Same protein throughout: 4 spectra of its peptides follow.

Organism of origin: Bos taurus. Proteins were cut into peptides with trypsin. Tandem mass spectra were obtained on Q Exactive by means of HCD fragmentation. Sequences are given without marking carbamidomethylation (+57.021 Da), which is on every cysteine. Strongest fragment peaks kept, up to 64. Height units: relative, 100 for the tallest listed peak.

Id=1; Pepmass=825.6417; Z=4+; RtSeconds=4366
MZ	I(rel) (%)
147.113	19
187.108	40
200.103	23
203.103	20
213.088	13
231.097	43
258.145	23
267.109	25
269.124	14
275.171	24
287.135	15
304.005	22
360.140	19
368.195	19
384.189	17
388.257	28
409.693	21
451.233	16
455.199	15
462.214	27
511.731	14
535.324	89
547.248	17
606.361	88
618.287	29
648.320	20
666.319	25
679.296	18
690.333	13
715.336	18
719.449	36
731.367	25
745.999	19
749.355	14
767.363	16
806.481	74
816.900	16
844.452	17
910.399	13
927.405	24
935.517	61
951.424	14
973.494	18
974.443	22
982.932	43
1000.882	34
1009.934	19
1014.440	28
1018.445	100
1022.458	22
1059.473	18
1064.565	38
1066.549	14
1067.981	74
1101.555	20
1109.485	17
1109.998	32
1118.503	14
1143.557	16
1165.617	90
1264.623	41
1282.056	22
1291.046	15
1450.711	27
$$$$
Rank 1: HEIASQTCSPDVSHEGTQAVTEESIAFLQK - 0.99
Ion assignments:
mz,ion
147.113,y(1)
187.108,VS internal
200.103,QA internal
203.103,TE-28 internal
213.088,PD internal
231.097,TE internal
258.145,y(2)-17
267.109,b(2)
269.124,ASQ-18 internal
275.171,y(2)
287.135,ASQ internal
360.140,TEE internal
384.189,b(7)(2+)
388.257,y(3)
451.233,b(4)
455.199,b(8)-18(2+)
535.324,y(4)
547.248,b(10)-18(2+)
606.361,y(5)
648.320,b(6)-18
666.319,b(6)
679.296,b(19)(3+)
719.449,y(6)
745.999,b(21)(3+)
749.355,b(7)-18
767.363,b(7)
806.481,y(7)
910.399,b(17)-17(2+)
927.405,b(8)
935.517,y(8)
982.932,b(18)(2+)
1009.934,b(19)-17(2+)
1014.440,b(9)
1018.445,b(19)(2+)
1059.473,b(20)-17(2+)
1064.565,y(9)
1067.981,b(20)(2+)
1109.485,b(21)-18(2+)
1109.998,b(21)-17(2+)
1118.503,b(21)(2+)
1143.557,y(21)(2+)
1165.617,y(10)
1282.056,b(24)-18(2+)
1291.046,b(24)(2+)

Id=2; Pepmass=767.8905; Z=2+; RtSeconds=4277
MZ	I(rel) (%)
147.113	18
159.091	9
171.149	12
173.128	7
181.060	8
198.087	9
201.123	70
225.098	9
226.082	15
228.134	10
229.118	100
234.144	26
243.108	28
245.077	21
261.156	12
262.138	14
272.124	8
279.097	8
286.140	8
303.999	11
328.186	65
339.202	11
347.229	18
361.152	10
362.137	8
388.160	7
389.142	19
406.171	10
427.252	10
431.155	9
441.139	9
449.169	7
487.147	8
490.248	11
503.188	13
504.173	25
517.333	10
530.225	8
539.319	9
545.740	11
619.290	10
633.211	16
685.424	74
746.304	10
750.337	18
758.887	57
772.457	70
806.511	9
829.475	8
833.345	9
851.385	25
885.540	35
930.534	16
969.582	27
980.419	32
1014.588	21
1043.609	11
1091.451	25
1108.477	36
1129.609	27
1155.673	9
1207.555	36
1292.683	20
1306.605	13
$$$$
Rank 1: QNYDELSPAGLISK - 0.99
Ion assignments:
mz,ion
147.113,y(1)
173.128,LS-28 internal
201.123,LS internal
225.098,b(2)-18
226.082,b(2)-17
234.144,y(2)
243.108,b(2)
245.077,DE internal
279.097,YD internal
339.202,PAGL internal
347.229,y(3)
388.160,b(3)-18
389.142,b(3)-17
406.171,b(3)
503.188,b(4)-18
504.173,b(4)-17
517.333,y(5)
539.319,PAGLIS internal
633.211,b(5)-17
685.424,y(7)
746.304,b(6)-17
758.887,parent-18(2+)
772.457,y(8)
885.540,y(9)
1014.588,y(10)
1129.609,y(11)
1292.683,y(12)

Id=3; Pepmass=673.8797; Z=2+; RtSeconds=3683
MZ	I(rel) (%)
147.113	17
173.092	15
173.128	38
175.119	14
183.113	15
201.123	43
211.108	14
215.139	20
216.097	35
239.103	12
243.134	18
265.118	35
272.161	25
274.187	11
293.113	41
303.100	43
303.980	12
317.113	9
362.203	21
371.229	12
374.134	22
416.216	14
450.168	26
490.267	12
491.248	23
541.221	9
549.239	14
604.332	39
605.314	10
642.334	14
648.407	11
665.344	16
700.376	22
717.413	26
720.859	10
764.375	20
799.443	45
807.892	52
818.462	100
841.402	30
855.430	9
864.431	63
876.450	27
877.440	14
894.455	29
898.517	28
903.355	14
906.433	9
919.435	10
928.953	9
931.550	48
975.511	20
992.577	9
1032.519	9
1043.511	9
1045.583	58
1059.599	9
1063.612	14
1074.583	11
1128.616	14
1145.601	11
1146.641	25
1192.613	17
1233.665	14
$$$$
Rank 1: LSSQITLLESQK - 0.99
Ion assignments:
mz,ion
147.113,y(1)
173.128,a(2)
183.113,b(2)-18
201.123,b(2)
362.203,y(3)
416.216,b(4)
491.248,y(4)
604.332,y(5)
700.376,y(6)-17
717.413,y(6)
818.462,y(7)
931.550,y(8)
1059.599,y(9)
1128.616,y(10)-18
1146.641,y(10)
1233.665,y(11)

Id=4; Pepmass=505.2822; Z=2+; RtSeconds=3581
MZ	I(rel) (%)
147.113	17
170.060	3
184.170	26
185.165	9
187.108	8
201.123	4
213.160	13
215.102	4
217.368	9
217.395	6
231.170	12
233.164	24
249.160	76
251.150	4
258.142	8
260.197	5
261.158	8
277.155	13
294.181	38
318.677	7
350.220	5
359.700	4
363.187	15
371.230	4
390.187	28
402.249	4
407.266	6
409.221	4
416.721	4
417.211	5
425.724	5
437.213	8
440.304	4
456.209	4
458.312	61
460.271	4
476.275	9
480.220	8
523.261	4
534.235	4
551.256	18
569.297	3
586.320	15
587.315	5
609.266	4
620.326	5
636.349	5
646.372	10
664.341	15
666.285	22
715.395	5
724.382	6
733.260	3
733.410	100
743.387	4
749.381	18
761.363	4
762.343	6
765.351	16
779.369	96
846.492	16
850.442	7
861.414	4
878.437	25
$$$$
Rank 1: YLSGLLSEK - 0.99
Ion assignments:
mz,ion
147.113,y(1)
249.160,a(2)
258.142,y(2)-18
277.155,b(2)
363.187,y(3)
371.230,LSGL internal
476.275,y(4)
646.372,y(6)
715.395,y(7)-18
733.410,y(7)
846.492,y(8)

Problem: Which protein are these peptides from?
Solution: Golgin B1 (GOLGB1, A0AAA9SMB5).